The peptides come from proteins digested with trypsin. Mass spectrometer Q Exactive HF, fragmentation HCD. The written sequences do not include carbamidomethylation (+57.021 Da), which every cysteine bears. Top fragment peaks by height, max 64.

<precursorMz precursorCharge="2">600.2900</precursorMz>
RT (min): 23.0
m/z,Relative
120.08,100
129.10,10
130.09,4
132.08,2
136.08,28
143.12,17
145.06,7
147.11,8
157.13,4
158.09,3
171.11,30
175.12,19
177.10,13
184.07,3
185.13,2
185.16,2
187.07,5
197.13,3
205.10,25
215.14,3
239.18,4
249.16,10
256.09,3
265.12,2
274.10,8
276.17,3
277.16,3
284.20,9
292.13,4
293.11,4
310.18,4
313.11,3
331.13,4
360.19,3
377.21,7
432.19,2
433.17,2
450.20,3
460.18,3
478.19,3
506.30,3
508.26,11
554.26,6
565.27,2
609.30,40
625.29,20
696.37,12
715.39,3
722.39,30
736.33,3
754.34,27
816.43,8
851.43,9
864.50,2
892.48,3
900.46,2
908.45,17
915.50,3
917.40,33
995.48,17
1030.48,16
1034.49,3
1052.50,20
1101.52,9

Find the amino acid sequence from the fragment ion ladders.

For precursor m/z 600.2900 and charge 2+: neutral mass 1198.565 Da.

Reading the y ions from the C-terminus, with water plus a proton (19.018) as the start:
y1 175.12: +156.10 = R
y2 276.17: +101.05 = T
y3 377.21: +101.04 = T
y4 508.26: +131.05 = M
y5 609.30: +101.04 = T
y6 722.39: +113.09 = L/I
y7 851.43: +129.04 = E
y8 908.45: +57.02 = G
y9 995.48: +87.03 = S
y10 1052.50: +57.02 = G
What is left from the last y ion to MH+: 147.07 = F

b ions: N-terminus first, starting mass one proton (1.007):
b2 205.10: +204.09 = possibly F + G (order not shown)
b3 292.13: +87.03 = S
b? 478.19: +186.06 = possibly W, or A + D, or E + G (order not shown)

Peptide match FGSGEITMTTR; calc. mass 1198.565 Da. These steps cannot tell L from I.

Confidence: 99%
Peaks accounted for: 175.12 = y1; 276.17 = y2; 377.21 = y3; 508.26 = y4; 609.30 = y5; 722.39 = y6; 851.43 = y7; 908.45 = y8; 995.48 = y9; 1052.50 = y10; 205.10 = b2; 292.13 = b3; 478.19 = b5; 158.09 = y1-NH3; 360.19 = y3-NH3; 1034.49 = y10-H2O; 460.18 = b5-H2O; 177.10 = a2; 450.20 = a5; 145.06 = internal GS; 187.07 = internal GE; 197.13 = internal IT-H2O; 215.14 = internal IT; 256.09 = internal SGE-H2O; 274.10 = internal SGE; 331.13 = internal GSGE; 120.08 = imm. F